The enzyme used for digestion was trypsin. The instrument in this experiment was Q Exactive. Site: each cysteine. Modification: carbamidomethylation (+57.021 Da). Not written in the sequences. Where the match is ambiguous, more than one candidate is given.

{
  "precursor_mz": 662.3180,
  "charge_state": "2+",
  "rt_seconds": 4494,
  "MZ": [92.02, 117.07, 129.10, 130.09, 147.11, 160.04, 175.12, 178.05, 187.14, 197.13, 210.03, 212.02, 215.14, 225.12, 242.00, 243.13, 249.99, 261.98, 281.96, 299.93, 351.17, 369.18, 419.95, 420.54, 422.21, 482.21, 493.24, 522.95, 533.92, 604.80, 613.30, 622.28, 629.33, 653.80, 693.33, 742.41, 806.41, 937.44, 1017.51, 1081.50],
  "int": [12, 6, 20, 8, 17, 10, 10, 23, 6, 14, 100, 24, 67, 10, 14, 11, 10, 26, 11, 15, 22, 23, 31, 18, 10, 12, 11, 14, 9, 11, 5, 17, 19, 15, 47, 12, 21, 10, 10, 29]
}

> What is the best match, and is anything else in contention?
EIGSMIAEAM[Oxidation]QK - 0.99

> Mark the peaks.
129.10: y1-H2O
130.09: y1-NH3
147.11: y1
215.14: a2
225.12: b2-H2O
243.13: b2
369.18: b4-H2O
422.21: y3
493.24: y4
613.30: b6-H2O
622.28: y5
629.33: y6-CH4SO
653.80: parent-NH3(2+)
693.33: y6
742.41: y7-CH4SO
806.41: y7
937.44: y8
1017.51: y10-CH4SO
1081.50: y10